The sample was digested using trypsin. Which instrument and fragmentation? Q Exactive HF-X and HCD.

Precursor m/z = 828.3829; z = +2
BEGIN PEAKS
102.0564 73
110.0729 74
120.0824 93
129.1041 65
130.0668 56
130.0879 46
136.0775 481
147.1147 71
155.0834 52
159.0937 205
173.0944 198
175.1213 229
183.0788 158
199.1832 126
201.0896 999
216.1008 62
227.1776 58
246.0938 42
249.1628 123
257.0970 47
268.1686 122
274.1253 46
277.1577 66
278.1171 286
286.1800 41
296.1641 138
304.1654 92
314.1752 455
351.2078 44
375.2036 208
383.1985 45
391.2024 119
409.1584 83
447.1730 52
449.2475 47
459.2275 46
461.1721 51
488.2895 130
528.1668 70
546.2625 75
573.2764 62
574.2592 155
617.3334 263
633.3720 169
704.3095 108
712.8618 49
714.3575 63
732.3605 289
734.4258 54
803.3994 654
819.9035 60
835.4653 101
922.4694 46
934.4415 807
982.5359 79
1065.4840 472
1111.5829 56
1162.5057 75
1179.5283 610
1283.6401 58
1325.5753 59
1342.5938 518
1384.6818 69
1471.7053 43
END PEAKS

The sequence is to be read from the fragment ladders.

The neutral mass is 1654.751 Da for the 2+ precursor at m/z 828.3829.

Reading the y ions from the C-terminus, with water plus a proton (19.018) as the start:
y1 175.1213: +156.1035 = R
y2 304.1654: +129.0441 = E
y3 375.2036: +71.0382 = A
y4 488.2895: +113.0859 = L/I
y5 617.3334: +129.0439 = E
y6 732.3605: +115.0271 = D
y7 803.3994: +71.0389 = A
y8 934.4415: +131.0421 = M
y9 1065.4840: +131.0425 = M
y10 1179.5283: +114.0443 = N
y11 1342.5938: +163.0655 = Y
Gap between the last y ion and the whole peptide (MH+): 313.16 = an open gap

b fragments, read from the N-terminus, starting with one proton (1.007):
b2 201.0896: +200.0823 = a gap (could be A + E, in either order)
b3 314.1752: +113.0856 = L/I

Result: (200.0823 Da)LYNMMADELAER, incomplete where a mass is shown. L = Leu or Ile.

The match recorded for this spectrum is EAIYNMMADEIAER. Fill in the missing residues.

EA weighs 200.080, for the gap of 200.0823.
Whole peptide: calculated 1654.733 Da, measured 1654.751.

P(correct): 99%
Ion assignments: 201.09 b(2); 934.44 y(8); 803.40 y(7); 1179.53 y(10); 1342.59 y(11); 136.08 Imm-Y; 1065.48 y(9); 314.18 b(3); 732.36 y(6); 278.12 internal-YN; 617.33 y(5); 175.12 y(1); 375.20 y(3); 173.09 a(2); 183.08 b(2)-H2O; 574.26 b(5)-NH3; 296.16 b(3)-H2O; 488.29 y(4); 249.16 internal-IY-CO; 391.20 internal-IYN; 704.31 b(6)-H2O; 304.17 y(2); 409.16 internal-YNM; 1162.51 y(10)-NH3; 102.06 a(1); 277.16 internal-IY; 714.36 y(6)-H2O; 573.28 b(5)-H2O; 1325.58 y(11)-NH3; 459.23 b(4)-H2O; 246.09 internal-NM; 286.18 a(3)